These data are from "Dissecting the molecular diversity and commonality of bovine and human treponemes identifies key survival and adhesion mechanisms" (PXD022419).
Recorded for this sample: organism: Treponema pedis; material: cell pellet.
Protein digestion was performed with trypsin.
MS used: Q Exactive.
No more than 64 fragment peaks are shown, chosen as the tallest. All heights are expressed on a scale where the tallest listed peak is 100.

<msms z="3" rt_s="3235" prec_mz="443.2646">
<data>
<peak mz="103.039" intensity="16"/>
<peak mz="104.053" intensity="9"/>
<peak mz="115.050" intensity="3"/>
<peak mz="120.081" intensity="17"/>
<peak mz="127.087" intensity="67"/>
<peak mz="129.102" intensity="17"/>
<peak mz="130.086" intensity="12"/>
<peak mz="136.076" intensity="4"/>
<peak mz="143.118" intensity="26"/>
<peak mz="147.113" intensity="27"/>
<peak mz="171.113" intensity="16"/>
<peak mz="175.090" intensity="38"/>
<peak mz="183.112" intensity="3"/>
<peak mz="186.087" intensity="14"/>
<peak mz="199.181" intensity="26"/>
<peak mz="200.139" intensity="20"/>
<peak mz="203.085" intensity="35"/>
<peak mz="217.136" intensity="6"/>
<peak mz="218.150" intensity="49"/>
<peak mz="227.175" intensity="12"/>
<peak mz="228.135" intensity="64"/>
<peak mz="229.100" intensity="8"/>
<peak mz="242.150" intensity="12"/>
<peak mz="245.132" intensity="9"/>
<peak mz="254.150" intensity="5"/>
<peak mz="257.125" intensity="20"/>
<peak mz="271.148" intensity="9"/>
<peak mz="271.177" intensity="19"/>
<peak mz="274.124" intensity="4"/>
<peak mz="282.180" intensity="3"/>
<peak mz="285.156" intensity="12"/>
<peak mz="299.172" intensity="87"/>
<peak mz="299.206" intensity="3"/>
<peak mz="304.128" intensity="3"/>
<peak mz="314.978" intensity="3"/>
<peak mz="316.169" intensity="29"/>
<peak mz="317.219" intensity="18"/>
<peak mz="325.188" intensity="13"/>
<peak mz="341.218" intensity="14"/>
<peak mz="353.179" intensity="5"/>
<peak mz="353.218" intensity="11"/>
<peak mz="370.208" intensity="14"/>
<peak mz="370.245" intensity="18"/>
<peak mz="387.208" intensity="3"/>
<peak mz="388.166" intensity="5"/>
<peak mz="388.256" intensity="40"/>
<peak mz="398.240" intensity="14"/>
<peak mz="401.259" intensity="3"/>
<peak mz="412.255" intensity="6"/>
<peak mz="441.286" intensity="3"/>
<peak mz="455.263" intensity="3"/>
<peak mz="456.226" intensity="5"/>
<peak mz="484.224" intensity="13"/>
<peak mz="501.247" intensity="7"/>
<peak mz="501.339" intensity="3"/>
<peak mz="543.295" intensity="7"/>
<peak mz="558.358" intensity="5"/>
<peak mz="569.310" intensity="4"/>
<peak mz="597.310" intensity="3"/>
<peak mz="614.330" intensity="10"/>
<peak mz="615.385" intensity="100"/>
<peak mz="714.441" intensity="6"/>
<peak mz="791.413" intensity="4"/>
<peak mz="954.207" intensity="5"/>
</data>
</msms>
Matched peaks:
147.113  y1
218.150  y2
317.219  y3
388.256  y4
501.339  y5
558.358  y6
615.385  y7
203.085  b2
316.169  b3
543.295  b5
614.330  b6
129.102  y1-H2O
130.086  y1-NH3
200.139  y2-H2O
299.206  y3-H2O
370.245  y4-H2O
597.310  b6-NH3
175.090  a2
228.135  internal AVG
242.150  internal GIA
285.156  internal NAV
299.172  internal LNA
341.218  internal LLN
398.240  internal LNAV
412.255  internal LLNA
104.053  immonium M
Peptide candidates:
1) AMLLNAVGGIAVAK - secure, 99%
Elemental formula: C59H106N16O16S; Monoisotopic mass: 1326.7693 Da; Matched intensity: 62%; Bonds covered: 11 of 13; Source protein: Glycine reductase complex protein GrdD (grdD, S5ZS10); Protein positions: 139-152